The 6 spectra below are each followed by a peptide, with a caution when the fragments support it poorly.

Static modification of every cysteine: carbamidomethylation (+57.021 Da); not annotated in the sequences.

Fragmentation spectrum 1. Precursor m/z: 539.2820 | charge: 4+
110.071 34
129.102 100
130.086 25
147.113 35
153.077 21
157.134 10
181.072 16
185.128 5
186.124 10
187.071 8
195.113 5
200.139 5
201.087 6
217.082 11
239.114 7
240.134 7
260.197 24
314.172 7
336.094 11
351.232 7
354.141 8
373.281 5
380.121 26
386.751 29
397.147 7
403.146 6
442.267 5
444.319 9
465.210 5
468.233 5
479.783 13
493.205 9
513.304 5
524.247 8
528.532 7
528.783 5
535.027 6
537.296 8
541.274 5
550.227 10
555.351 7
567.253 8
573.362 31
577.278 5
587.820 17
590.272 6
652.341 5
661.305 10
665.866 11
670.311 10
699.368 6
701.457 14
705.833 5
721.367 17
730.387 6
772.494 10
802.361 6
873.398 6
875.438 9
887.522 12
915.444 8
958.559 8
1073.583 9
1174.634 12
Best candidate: [Acetyl]-HTDLGKEGVTDADAKEAILK isolated at M+1
ID confidence: 98%
Alternative assignments: nothing close
Peaks accounted for:
110.071 Imm-H
129.102 y1-H2O
130.086 y1-NH3
147.113 y1
157.134 AI-CO internal
185.128 AI internal
186.124 GK internal
187.071 EG internal
200.139 AK internal
201.087 EA internal
217.082 TD internal
260.197 y2
314.172 EAI internal
351.232 y6++
373.281 y3
386.751 y7++
403.146 TDAD internal
442.267 KEAI internal
444.319 y4
479.783 y9++
528.783 y10-NH3++
537.296 y10++
555.351 y5-H2O
573.362 y5
587.820 y11++
665.866 y13++
701.457 y6
730.387 y14++
772.494 y7
887.522 y8
958.559 y9
1073.583 y10
1174.634 y11

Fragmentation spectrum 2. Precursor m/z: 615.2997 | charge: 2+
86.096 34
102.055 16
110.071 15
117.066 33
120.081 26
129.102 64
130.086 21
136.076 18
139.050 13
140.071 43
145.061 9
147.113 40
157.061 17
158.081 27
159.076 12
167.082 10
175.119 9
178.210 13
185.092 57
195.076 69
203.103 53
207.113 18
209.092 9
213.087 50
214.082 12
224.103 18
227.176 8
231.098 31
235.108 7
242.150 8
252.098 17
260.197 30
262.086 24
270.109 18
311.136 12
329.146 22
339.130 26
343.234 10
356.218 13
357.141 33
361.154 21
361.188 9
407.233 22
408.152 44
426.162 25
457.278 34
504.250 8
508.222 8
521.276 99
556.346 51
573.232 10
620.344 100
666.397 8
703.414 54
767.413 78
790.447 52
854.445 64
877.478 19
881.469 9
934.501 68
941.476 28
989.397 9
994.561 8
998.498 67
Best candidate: ETGSSFVNM[Oxidation]IK isolated at M+1
ID confidence: 99%
Alternative assignments: nothing close
Peaks accounted for:
86.096 Imm-L/I
102.055 a1
117.066 GS-CO internal
120.081 Imm-F
129.102 y1-H2O
130.086 y1-NH3
145.061 GS internal
147.113 y1
159.076 TG internal
203.103 a2
207.113 SF-CO internal
213.087 b2-H2O
231.098 b2
235.108 SF internal
260.197 y2
262.086 NM[Oxidation] internal
270.109 b3-H2O
343.234 y3-CH4SO
357.141 b4-H2O
361.154 VNM[Oxidation] internal
361.188 FVN internal
407.233 y3
457.278 y4-CH4SO
504.250 y4-NH3
508.222 FVNM[Oxidation] internal
521.276 y4
556.346 y5-CH4SO
620.344 y5
703.414 y6-CH4SO
767.413 y6
790.447 y7-CH4SO
854.445 y7
877.478 y8-CH4SO
934.501 y9-CH4SO
941.476 y8
998.498 y9

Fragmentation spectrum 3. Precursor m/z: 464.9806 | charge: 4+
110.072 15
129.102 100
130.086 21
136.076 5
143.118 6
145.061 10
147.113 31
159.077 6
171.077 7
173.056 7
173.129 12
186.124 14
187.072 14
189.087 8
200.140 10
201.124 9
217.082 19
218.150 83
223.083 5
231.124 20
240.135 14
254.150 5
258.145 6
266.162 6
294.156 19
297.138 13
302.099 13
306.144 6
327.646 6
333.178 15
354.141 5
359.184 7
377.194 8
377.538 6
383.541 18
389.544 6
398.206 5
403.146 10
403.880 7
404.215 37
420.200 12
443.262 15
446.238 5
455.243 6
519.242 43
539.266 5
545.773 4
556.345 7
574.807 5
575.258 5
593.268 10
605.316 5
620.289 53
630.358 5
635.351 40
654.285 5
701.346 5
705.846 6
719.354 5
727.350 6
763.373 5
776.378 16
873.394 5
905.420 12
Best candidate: [Acetyl]-EKHTDLGKEGVTDADAK isolated at M+1
ID confidence: 95%
Alternative assignments: nothing close
Peaks accounted for:
110.072 Imm-H
129.102 y1-H2O
130.086 y1-NH3
147.113 y1
159.077 EG-CO internal
186.124 GK internal
187.072 EG internal
189.087 TD-CO internal
200.140 y2-H2O
201.124 y2-NH3
217.082 TD internal
218.150 y2
240.135 KE-H2O internal
258.145 KE internal
266.162 KH internal
302.099 DAD internal
333.178 y3
354.141 HTD internal
403.146 TDAD internal
404.215 y4
519.242 y5
545.773 y11++
620.289 y6
701.346 y7-H2O
719.354 y7
776.378 y8
905.420 y9

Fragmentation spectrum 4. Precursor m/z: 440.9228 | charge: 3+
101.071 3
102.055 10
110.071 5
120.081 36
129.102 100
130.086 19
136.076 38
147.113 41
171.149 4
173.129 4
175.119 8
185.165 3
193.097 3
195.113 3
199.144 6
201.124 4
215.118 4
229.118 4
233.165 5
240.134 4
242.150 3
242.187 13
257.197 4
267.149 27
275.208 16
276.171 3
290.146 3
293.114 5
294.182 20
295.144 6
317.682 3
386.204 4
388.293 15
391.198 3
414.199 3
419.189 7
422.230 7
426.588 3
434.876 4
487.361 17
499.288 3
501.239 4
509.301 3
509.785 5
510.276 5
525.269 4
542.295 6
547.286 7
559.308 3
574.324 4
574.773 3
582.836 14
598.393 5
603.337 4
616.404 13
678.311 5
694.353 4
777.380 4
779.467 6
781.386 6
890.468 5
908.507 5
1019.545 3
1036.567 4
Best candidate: [Acetyl]-IKQEYEVLKK isolated at M+1
ID confidence: 90%
Alternative assignments: nothing close
Peaks accounted for:
101.071 Imm-Q
102.055 Imm-E
129.102 y1-H2O
130.086 y1-NH3
136.076 Imm-Y
147.113 y1
257.197 y2-H2O
275.208 y2
386.204 KQE internal
388.293 y3
487.361 y4
509.785 y8-H2O++
510.276 y8-NH3++
574.324 y9-NH3++
582.836 y9++
598.393 y5-H2O
616.404 y5
779.467 y6
908.507 y7
1019.545 y8-NH3
1036.567 y8

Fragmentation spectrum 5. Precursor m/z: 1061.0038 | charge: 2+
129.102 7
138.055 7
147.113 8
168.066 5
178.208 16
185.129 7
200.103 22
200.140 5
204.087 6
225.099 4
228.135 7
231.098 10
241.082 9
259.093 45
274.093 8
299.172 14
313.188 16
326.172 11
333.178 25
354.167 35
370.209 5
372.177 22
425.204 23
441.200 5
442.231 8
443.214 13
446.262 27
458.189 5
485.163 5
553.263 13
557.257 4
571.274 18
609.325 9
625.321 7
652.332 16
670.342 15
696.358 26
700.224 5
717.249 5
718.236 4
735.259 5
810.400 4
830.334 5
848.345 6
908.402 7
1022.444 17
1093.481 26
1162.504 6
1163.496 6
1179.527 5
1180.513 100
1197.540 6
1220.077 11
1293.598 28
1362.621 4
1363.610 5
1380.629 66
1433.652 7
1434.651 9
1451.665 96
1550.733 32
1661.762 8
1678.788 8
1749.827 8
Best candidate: [Glu->pyro-Glu]-EEIAQVASISANNDSYIGEK isolated at M+1
ID confidence: 75%
Alternative assignments: [Glu->pyro-Glu]-EEIAQVASISAN[Deamidated]NDSYIGEK (prob. 10%); something unlisted (prob. 15%)
Peaks accounted for, assuming the first:
129.102 y1-H2O
147.113 y1
185.129 IA internal
200.103 AQ internal
200.140 QV-CO internal
228.135 QV internal
241.082 b2
299.172 AQV internal
313.188 IAQ internal
326.172 a3
333.178 y3
354.167 b3
370.209 AQVA internal
425.204 b4
442.231 EIAQ internal
446.262 y4
553.263 b5
609.325 y5
652.332 b6
696.358 y6
810.400 b8
908.402 y8-NH3
1022.444 y9-NH3
1093.481 y10-NH3
1179.527 y11-H2O
1180.513 y11-NH3
1197.540 y11
1293.598 y12-NH3
1380.629 y13-NH3
1451.665 y14-NH3
1550.733 y15-NH3
1678.788 y16-NH3
1749.827 y17-NH3

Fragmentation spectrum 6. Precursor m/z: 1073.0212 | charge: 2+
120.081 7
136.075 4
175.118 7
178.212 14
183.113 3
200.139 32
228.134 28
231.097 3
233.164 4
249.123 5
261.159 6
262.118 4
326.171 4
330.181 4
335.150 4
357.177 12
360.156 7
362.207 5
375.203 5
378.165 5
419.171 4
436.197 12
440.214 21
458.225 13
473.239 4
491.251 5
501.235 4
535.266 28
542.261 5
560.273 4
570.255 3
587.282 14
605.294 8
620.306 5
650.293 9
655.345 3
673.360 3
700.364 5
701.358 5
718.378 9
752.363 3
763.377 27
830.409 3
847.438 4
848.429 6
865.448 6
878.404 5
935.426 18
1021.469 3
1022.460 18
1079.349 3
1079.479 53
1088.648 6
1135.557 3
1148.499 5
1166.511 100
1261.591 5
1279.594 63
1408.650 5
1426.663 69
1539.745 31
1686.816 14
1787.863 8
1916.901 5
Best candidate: NIETFLFLSGSGDLDVTCR isolated at M+1
ID confidence: 99%
Alternative assignments: nothing close
Peaks accounted for:
120.081 Imm-F
175.118 y1
200.139 a2
228.134 b2
231.097 ET internal
233.164 FL-CO internal
249.123 TF internal
261.159 FL internal
335.150 y2
357.177 b3
360.156 ETF-H2O internal
362.207 TFL internal
378.165 ETF internal
419.171 y3-NH3
436.197 y3
440.214 b4-H2O
458.225 b4
491.251 IETF internal
535.266 y4
587.282 b5-H2O
605.294 b5
650.293 y5
700.364 b6-H2O
701.358 b6-H2O isotope
718.378 b6
763.377 y6
847.438 b7-H2O
848.429 b7-H2O isotope
865.448 b7
878.404 y7
935.426 y8
1022.460 y9
1079.479 y10
1148.499 y11-H2O
1166.511 y11
1261.591 y12-H2O
1279.594 y12
1408.650 y13-H2O
1426.663 y13
1539.745 y14
1686.816 y15
1787.863 y16
1916.901 y17

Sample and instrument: Species: Borreliella burgdorferi. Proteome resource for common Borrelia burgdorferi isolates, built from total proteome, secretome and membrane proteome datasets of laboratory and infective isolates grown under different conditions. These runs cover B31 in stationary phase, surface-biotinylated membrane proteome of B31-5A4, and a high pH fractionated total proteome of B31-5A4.